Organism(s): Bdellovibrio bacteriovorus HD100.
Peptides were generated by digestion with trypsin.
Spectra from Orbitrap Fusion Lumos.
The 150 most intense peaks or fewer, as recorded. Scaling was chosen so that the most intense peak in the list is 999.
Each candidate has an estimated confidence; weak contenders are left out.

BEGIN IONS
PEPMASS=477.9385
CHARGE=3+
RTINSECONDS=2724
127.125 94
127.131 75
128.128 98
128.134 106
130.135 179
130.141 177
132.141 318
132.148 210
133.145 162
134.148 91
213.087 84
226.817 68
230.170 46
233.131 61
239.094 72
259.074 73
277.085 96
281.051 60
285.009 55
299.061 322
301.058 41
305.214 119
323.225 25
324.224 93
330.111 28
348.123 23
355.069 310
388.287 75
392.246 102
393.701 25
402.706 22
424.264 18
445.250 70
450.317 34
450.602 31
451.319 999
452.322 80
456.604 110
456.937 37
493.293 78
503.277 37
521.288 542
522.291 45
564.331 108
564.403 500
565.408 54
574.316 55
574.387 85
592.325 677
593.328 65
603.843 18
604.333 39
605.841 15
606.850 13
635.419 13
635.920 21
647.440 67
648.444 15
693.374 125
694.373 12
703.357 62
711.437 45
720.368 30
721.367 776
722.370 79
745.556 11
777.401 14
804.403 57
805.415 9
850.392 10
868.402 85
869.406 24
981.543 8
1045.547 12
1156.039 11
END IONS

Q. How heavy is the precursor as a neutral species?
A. The m/z less the proton mass (1.00728), all multiplied by 3, is 1430.794 Da.

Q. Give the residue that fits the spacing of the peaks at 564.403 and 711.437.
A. Observed difference: 147.034. Matching residue: methionine (M) with oxidation. Residue mass: 147.035.

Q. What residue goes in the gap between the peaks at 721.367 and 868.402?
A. The observed gap, 147.035, agrees with the residue mass of methionine (M) with oxidation, 147.035.

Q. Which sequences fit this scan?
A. [TMTpro]-SEAEM[Oxidation]LK[TMTpro]
Certainty: 99%

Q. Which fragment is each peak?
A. 127.125 [reporter] | 127.131 [reporter] | 128.128 [reporter] | 128.134 [reporter] | 130.135 [reporter] | 130.141 [reporter] | 132.141 [reporter] | 132.148 [reporter] | 133.145 [reporter] | 134.148 [reporter] | 259.074 [internal-EM[Oxidation]-H2O] | 277.085 [internal-EM[Oxidation]] | 305.214 [intact tag] | 330.111 [internal-AEM[Oxidation]-H2O] | 348.123 [internal-AEM[Oxidation]] | 392.246 [b1+] | 451.319 [y1+] | 452.322 [y1+ iso1] | 456.604 [parent-CH4SO+++] | 456.937 [parent-CH4SO+++ iso1] | 493.293 [a2+] | 503.277 [b2-H2O+] | 521.288 [b2+] | 522.291 [b2+ iso1] | 564.331 [a3+] | 564.403 [y2+] | 565.408 [y2+ iso1] | 574.316 [b3-H2O+] | 592.325 [b3+] | 593.328 [b3+ iso1] | 647.440 [y3-CH4SO+] | 648.444 [y3-CH4SO+ iso1] | 693.374 [a4+] | 694.373 [a4+ iso1] | 703.357 [b4-H2O+] | 711.437 [y3+] | 721.367 [b4+] | 722.370 [b4+ iso1] | 804.403 [b5-CH4SO+] | 850.392 [b5-H2O+] | 868.402 [b5+] | 869.406 [b5+ iso1]

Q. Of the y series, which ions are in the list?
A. y1, y2 and y3.

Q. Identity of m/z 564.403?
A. What appears at m/z 564.403 is y2+, namely the last 2 residues (LK), charge 1+.